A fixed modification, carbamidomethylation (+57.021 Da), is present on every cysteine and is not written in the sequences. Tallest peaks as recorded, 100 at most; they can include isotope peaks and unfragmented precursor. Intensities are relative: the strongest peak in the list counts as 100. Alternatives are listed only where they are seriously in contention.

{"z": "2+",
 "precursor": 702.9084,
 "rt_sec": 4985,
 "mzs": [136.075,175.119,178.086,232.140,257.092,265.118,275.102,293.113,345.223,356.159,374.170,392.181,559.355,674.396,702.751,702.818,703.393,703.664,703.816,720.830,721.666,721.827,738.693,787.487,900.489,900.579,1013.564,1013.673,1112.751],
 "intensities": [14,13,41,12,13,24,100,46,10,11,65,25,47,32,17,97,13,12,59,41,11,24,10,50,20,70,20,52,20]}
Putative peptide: (ac)-YSVILLDTLLGR - 0.99
Modifications: acetylation on the N-terminus; Molecular formula: C65H109N15O19; Calculated mass: 1403.8024 Da; Bond coverage: 6 of 11; From protein: Pulmonary surfactant-associated protein B (SFTPB, P07988); Organism: Homo sapiens; Precursor neutral mass: 1403.802 Da; Order not fixed by the main ion series: Y1-S2, I4-D7, T8-L9
Interpreted peaks:
136.08 → immonium Y
175.12 → y1
178.09 → a1
232.14 → y2
265.12 → a2
275.10 → b2-H2O
293.11 → b2
345.22 → y3
374.17 → b3-H2O
392.18 → b3
559.36 → y5

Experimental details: Sampled organism(s): Homo sapiens. Experimental condition: clinical group: histologically normal; time: adult; material: lung; extract: SDS-PAGE gel protein fractionation; method: gel fractionation, LTQ Orbitrap Elite; fraction: 22. Protease for the digest: trypsin. Acquired with HCD fragmentation.